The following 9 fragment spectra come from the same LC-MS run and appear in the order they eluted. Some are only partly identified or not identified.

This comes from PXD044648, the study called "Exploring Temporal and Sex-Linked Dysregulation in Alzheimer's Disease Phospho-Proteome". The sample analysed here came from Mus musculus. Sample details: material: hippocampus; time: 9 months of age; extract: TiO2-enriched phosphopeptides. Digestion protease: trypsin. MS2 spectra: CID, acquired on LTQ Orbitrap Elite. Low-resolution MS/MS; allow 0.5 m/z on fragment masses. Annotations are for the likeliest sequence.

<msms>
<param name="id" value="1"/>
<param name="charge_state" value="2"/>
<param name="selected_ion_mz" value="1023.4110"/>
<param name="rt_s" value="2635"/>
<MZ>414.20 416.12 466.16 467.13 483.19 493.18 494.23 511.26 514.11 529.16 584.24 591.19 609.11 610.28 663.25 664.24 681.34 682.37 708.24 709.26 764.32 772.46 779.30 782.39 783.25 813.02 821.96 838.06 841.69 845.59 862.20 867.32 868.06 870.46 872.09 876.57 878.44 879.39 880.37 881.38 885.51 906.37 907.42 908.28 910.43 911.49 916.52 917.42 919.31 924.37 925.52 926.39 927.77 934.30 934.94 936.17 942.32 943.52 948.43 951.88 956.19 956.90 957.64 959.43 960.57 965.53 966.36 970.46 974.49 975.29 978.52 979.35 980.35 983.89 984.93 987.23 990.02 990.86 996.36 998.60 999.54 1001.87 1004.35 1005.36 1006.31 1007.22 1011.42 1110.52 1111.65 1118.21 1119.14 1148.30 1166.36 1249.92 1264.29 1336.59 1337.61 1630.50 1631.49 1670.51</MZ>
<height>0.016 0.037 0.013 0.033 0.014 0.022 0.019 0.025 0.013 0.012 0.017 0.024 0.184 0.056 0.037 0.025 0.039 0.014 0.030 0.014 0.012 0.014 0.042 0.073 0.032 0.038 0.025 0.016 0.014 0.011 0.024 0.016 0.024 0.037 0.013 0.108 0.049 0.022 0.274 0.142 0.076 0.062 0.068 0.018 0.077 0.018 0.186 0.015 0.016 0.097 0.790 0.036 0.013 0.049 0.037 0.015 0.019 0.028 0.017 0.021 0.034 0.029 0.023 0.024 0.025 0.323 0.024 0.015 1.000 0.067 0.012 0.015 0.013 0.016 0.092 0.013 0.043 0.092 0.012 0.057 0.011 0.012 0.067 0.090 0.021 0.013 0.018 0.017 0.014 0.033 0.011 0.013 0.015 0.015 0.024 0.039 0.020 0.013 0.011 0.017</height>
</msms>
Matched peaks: no assignments
Likeliest peptide: not identified

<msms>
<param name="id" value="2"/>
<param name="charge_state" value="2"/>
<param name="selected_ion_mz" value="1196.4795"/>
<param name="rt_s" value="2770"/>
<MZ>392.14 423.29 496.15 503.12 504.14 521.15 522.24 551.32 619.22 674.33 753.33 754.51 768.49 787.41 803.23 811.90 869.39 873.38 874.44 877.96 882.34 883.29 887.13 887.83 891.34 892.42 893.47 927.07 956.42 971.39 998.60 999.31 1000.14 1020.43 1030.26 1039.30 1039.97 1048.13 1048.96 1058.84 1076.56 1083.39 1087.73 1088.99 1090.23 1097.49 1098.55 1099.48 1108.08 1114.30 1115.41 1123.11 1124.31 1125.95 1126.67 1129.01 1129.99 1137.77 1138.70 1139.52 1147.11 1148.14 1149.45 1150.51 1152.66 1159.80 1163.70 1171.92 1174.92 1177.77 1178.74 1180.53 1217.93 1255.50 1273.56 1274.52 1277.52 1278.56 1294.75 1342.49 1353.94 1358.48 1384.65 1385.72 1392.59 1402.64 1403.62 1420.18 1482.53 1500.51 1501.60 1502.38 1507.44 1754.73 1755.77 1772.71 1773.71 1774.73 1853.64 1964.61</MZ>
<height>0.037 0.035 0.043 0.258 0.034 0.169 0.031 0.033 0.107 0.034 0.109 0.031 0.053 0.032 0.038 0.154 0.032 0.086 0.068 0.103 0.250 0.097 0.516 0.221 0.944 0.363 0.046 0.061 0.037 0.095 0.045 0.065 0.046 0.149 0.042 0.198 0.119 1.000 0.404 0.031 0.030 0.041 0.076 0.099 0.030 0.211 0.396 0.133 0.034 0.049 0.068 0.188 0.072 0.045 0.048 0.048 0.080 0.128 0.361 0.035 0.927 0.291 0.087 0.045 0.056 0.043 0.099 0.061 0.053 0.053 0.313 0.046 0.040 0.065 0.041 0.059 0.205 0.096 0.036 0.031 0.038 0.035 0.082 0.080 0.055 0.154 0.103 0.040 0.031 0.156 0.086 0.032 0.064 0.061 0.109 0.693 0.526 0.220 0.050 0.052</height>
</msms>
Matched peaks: y21^2 (1048.13), y9 (891.34), precursor-H3PO4^2 (1147.11), y18 (1772.71), y18 iso1 (1773.71), y18^2 (887.13), y9 iso1 (892.42), y5-H2O (503.12), b10-NH3 (1097.49), y13 (1277.52), y5 or b5-H3PO4 (521.15), b14 (1500.51), b14-H3PO4 (1402.64), y10 (1020.43), y18-NH3 (1755.77), b5 (619.22), y18-H2O^2 (877.96), b14-H3PO4 iso1 (1403.62), y13 iso1 (1278.56), a9 (971.39), y11 (1149.45), y9-H2O (873.38), b14 iso1 (1501.60), b9 (999.31), y18-H2O (1754.73), y14 (1392.59), b18-NH3 (1853.64), b10 (1114.30), b9 iso1 (1000.14), y11 iso1 (1150.51), b13-H3PO4 (1273.56), b14-H2O (1482.53)
Likeliest peptide: ES[Phospho]PPQPPADDGAEEPGSETSDAK isolated at M+1 - very likely
Calculated mass: 2389.9435 Da

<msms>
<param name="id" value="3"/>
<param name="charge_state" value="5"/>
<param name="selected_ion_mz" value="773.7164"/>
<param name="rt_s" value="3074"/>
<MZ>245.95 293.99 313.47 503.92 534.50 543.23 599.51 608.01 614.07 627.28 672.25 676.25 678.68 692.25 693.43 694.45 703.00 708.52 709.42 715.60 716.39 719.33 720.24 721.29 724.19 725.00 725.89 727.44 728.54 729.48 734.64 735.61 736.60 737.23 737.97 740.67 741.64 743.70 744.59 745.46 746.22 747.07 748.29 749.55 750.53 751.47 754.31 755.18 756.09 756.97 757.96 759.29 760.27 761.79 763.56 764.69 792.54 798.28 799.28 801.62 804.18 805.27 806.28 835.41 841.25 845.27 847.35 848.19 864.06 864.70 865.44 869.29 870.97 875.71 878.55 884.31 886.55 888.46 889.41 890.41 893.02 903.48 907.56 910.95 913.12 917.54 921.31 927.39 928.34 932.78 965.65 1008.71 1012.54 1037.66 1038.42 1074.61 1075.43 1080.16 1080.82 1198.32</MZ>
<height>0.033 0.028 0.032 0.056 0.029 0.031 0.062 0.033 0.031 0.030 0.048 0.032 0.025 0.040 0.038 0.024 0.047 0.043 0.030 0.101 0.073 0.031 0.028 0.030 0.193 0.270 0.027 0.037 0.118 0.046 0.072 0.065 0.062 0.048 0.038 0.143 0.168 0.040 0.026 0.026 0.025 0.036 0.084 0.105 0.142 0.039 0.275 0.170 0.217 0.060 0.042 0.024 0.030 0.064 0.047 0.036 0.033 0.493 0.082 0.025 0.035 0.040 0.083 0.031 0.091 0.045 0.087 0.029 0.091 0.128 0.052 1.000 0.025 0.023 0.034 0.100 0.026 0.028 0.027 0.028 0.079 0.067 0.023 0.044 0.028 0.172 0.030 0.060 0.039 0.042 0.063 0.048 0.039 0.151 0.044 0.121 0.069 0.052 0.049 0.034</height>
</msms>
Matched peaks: y21^3 (798.28), b6 (754.31), b6 iso1 (755.18), y27^3 (1037.66), y12^2 (728.54), y23^3 (884.31), b7 or y22^3 (841.25), y7 (805.27), y6 (676.25)
Likeliest peptide: HSS[Phospho]PHQSEDEEEPRDGPLGEDSERYDEEEEAAK isolated at M+1 - toss-up or HS[Phospho]SPHQSEDEEEPRDGPLGEDSERYDEEEEAAK isolated at M+1 - long shot or HSSPHQS[Phospho]EDEEEPRDGPLGEDSERYDEEEEAAK isolated at M+1 - long shot

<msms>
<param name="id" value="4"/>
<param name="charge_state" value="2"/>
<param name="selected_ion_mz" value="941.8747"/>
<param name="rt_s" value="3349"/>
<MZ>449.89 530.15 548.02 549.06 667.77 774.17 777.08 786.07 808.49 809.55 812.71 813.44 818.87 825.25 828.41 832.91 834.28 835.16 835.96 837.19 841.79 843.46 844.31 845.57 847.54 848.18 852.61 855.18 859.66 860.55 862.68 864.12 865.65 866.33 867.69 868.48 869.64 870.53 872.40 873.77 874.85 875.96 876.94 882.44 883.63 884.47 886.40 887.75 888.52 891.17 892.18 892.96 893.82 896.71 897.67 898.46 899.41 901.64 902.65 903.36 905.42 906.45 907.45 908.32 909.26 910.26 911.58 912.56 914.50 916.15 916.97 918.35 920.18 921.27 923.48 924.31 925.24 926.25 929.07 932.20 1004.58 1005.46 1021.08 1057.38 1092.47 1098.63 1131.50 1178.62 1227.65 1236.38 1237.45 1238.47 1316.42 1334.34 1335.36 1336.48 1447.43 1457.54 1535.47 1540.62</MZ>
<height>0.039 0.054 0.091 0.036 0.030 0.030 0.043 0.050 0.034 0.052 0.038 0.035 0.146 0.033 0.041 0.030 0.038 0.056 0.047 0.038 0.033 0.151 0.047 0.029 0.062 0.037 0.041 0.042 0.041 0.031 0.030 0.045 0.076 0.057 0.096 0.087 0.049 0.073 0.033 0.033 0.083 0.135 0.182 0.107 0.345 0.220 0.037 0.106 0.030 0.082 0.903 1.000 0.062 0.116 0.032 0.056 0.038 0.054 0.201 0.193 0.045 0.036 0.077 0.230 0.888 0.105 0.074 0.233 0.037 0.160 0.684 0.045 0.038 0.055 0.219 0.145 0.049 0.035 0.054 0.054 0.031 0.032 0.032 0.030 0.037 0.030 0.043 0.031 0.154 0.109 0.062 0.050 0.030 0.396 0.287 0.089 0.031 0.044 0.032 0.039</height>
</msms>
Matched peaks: precursor-H3PO4^2 (892.18), y11 (1334.34), y11 iso1 (1335.36), y15-H3PO4^2 (818.87), y11-H3PO4 (1236.38), b5 (548.02), b8 (847.54), b5-H2O (530.15), b5 iso1 (549.06), y7-H3PO4 (808.49), y12 (1447.43), y11-H2O (1316.42)
Likeliest peptide: FAESLPSDEEGENYS[Phospho]K isolated at M+1 - toss-up

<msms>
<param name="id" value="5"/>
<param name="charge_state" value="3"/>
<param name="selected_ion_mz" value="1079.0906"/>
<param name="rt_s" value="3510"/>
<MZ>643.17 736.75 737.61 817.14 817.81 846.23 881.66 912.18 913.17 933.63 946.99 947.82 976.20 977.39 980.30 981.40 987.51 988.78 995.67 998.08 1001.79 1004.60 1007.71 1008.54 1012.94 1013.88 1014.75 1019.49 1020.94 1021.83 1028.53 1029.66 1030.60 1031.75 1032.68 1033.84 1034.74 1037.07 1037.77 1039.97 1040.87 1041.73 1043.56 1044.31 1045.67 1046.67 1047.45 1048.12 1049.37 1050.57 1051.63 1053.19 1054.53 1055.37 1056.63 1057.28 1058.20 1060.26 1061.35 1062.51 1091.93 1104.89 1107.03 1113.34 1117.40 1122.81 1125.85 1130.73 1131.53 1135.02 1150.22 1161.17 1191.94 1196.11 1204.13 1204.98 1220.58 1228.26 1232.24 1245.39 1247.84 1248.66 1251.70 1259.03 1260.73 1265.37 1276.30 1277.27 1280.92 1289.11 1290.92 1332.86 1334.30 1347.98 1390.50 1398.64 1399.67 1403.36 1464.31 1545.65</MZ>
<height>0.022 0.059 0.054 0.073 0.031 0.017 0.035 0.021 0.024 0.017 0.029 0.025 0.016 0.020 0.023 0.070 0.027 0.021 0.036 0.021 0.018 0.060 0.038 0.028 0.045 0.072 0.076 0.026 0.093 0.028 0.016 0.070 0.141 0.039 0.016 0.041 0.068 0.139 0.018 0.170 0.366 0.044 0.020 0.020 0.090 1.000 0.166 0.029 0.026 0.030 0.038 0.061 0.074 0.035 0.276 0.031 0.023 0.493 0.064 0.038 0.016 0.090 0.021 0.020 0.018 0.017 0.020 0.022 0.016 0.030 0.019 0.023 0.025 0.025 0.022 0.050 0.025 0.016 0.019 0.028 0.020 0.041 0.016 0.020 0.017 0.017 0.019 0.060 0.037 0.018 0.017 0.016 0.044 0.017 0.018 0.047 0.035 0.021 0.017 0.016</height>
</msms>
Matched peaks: precursor-H3PO4^3 (1046.67), y18^2 (1039.97), y19^2 (1104.89), y17^2 (1004.60), y25^2 (1398.64), y16^2 (946.99), b12-H3PO4 (1245.39), y20^2 (1161.17), b6-H3PO4 (643.17)
Likeliest peptide: T[Phospho]EEEDGSSLEADMEC[Carbamidomethyl]PNQRPTESSDVDK - very likely
Calculated mass: 3234.2490 Da

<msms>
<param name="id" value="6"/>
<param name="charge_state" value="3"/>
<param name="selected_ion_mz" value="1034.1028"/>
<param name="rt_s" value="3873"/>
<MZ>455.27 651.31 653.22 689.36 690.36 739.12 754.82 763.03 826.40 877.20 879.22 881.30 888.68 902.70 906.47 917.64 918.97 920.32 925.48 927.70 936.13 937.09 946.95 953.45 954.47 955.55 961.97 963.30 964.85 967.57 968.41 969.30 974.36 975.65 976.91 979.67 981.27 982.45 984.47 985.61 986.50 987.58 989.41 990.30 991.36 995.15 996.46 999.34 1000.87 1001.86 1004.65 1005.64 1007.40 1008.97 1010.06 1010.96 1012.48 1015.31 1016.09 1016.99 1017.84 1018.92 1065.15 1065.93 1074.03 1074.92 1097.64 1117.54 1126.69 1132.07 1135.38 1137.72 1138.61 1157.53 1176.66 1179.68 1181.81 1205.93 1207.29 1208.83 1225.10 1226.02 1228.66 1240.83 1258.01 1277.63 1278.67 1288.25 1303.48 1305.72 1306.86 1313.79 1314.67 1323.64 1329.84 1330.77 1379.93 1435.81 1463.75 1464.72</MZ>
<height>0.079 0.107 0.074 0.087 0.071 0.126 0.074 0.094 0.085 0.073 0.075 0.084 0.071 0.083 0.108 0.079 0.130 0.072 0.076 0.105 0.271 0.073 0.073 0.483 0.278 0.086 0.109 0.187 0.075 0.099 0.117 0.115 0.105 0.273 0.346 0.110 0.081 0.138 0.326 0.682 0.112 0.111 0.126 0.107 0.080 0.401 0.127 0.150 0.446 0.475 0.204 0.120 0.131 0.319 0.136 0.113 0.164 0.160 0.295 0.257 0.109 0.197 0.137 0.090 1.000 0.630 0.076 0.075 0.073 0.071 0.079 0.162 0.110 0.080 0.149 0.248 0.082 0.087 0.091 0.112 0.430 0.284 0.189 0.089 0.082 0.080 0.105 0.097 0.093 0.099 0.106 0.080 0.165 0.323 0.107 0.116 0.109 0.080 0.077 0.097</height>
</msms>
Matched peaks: y19^2 (1074.03), b9 (953.45), precursor-H3PO4^3 (1000.87), y22^2 (1225.10), b9 iso1 (954.47), y25-H3PO4^2 (1330.77), y25^2 (1379.93), y16^2 (906.47), b6 (651.31), b22^2 (1205.93), y6 (689.36), y21^2 (1181.81), y10 (1135.38), b4 (455.27), a9 (925.48), y10-H2O (1117.54)
Likeliest peptide: LVELPVSSQPS[Phospho]AEDSDTEDDSEAEQGER isolated at M+1 - long shot or LVELPVSSQPSAEDS[Phospho]DTEDDSEAEQGER isolated at M+1 - long shot or LVELPVSSQPSAEDSDT[Phospho]EDDSEAEQGER isolated at M+1 - long shot or LVELPVSSQPSAEDSDTEDDS[Phospho]EAEQGER isolated at M+1 - long shot

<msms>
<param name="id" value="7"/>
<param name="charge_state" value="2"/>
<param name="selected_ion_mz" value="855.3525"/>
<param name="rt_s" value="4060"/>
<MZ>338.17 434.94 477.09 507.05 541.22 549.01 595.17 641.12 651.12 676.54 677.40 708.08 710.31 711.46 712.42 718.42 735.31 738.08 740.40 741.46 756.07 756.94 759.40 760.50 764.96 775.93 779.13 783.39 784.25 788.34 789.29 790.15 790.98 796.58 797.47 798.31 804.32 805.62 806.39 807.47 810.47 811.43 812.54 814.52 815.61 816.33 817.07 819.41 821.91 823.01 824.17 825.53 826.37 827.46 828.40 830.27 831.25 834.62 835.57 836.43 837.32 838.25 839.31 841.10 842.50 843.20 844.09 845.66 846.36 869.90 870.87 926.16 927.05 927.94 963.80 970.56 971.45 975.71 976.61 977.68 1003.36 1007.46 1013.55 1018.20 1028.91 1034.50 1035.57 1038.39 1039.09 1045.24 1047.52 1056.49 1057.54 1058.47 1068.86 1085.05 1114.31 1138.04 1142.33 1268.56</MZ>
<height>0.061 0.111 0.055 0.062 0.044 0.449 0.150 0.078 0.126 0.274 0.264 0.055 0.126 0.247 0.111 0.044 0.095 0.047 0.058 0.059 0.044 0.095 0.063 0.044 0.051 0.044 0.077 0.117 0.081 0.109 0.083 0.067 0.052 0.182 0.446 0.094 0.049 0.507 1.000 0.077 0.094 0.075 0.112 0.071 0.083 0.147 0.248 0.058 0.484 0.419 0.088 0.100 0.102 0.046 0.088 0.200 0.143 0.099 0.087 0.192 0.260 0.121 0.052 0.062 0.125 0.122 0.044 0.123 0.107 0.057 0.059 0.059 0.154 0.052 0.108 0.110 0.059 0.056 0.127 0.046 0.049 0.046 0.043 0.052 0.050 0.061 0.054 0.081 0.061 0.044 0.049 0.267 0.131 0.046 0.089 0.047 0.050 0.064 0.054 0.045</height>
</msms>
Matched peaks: precursor-H3PO4^2 (805.62), y4 (595.17), y5 (710.31), precursor-H2O^2 (845.66), y7 (970.56), b8-H3PO4 (788.34), y13^2 (826.37), b7-H3PO4 (641.12), y2 (338.17), y7 iso1 (971.45), b10 (1114.31), y10 (1268.56)
Likeliest peptide: GSES[Phospho]PNSFLDQEYR isolated at M+1 - likely

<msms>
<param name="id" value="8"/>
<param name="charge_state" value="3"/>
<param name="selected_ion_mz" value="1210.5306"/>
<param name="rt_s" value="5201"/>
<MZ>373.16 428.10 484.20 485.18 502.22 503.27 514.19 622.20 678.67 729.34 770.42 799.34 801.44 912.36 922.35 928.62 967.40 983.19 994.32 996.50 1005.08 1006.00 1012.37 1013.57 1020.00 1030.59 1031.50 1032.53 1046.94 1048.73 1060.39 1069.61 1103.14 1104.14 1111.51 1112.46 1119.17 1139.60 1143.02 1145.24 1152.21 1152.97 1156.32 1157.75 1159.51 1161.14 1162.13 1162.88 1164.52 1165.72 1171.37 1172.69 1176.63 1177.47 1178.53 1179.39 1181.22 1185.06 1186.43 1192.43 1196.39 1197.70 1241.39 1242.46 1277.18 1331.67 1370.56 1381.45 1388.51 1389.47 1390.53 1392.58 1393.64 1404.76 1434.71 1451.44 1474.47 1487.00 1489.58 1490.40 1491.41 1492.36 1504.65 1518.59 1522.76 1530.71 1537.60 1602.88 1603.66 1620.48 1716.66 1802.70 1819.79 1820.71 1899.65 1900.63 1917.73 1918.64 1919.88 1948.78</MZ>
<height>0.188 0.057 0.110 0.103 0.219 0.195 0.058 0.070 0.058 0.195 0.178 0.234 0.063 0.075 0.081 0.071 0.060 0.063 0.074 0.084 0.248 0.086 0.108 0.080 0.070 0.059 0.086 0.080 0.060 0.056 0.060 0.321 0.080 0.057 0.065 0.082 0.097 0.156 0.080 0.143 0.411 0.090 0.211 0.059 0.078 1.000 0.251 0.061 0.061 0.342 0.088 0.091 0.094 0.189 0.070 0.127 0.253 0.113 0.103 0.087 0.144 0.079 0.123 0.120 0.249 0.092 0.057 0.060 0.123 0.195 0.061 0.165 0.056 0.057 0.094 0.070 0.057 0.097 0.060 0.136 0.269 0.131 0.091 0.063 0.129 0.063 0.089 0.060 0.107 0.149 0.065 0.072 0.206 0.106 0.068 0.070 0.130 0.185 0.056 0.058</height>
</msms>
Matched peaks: y20^2 (1069.61), b13 (1491.41), y19^2 (1005.08), y6 (729.34), precursor-H3PO4^3 (1177.47), b17 iso1 (1918.64), b12 (1392.58), b14 (1620.48), b22-H3PO4^2 or y10 (1145.24), b13 iso1 (1492.36), b17 (1917.73), b22-H2O^2 (1185.06), y21^2 (1119.17), y27^2 (1487.00), b17-H2O iso1 (1900.63), y26^2 (1451.44), b17-H2O (1899.65), b9-H2O (983.19), y20-H2O^2 (1060.39), b12 iso1 (1393.64)
Likeliest peptide: DS[Phospho]DSGDALC[Carbamidomethyl]DLYVEPEASPATLPATEDPPC[Carbamidomethyl]LSR isolated at M+1 - toss-up or DSDS[Phospho]GDALC[Carbamidomethyl]DLYVEPEASPATLPATEDPPC[Carbamidomethyl]LSR isolated at M+1 - toss-up

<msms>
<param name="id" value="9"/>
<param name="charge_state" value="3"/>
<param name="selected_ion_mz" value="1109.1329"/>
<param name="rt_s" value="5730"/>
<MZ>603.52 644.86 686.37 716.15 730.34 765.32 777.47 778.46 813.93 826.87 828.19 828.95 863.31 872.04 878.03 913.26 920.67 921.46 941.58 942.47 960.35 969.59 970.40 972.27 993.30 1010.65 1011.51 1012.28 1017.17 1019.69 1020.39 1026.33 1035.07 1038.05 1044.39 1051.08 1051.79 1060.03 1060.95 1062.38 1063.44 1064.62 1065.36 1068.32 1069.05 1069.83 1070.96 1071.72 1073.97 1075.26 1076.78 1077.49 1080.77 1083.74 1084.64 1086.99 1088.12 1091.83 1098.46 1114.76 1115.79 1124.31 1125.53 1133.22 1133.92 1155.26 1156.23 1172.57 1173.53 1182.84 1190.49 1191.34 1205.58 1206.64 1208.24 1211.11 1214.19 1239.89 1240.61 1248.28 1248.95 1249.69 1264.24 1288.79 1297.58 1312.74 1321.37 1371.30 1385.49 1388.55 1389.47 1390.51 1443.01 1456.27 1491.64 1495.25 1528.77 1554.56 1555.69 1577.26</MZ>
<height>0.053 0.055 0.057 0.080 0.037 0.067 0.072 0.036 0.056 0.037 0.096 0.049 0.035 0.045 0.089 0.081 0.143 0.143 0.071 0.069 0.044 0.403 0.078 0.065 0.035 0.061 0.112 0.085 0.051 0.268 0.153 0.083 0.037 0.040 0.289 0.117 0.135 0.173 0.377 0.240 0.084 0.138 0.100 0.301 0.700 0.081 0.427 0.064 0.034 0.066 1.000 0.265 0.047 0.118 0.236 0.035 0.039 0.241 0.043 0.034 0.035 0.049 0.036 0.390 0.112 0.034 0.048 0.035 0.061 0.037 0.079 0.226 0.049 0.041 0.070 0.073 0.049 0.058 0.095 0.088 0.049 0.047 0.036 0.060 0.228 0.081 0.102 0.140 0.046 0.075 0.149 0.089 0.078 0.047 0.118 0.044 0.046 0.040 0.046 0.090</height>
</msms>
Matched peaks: no assignments
Likeliest peptide: none found